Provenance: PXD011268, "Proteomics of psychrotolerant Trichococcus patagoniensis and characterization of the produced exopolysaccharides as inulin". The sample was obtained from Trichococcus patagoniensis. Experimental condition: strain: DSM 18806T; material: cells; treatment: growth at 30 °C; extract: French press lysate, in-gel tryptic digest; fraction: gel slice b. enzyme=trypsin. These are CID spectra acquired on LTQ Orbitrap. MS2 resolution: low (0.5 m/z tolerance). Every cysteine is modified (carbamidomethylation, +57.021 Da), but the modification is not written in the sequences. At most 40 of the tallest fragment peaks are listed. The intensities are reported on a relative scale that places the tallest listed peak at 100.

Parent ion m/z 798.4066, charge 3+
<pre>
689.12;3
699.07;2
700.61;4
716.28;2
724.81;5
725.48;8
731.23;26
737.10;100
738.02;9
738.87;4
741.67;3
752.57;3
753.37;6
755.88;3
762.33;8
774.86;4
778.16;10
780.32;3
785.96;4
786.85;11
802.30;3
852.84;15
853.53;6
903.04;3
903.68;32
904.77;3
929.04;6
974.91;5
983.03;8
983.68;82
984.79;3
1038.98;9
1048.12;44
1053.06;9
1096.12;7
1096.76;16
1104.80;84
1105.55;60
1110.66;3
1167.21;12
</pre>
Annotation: 852.84 y15 2+; 903.68 y16 2+; 983.68 y17 2+; 1048.12 y18 2+; 1104.80 y19 2+; 737.10 y19 3+; 1038.98 y18-H2O 2+; 731.23 y19-H2O 3+
Putative peptide: AINECTTVEEVIALVEEM(+15.99)KAK
Match confidence: very likely
Formula: C101H173N25O37S2 | Calculated monoisotopic mass: 2392.1866 Da | Mass error: +4.8 ppm | Intensity explained: 62% | Backbone bonds with an ion: 5 of 20 | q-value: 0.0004 | Protein: Phosphoenolpyruvate-protein phosphotransferase (C8U37_10192, A0A2T5IR09) | Residues: 554-574 | Neutral mass: 2392.198 Da | Residues whose order the peaks leave open: A1-I2, T7-K21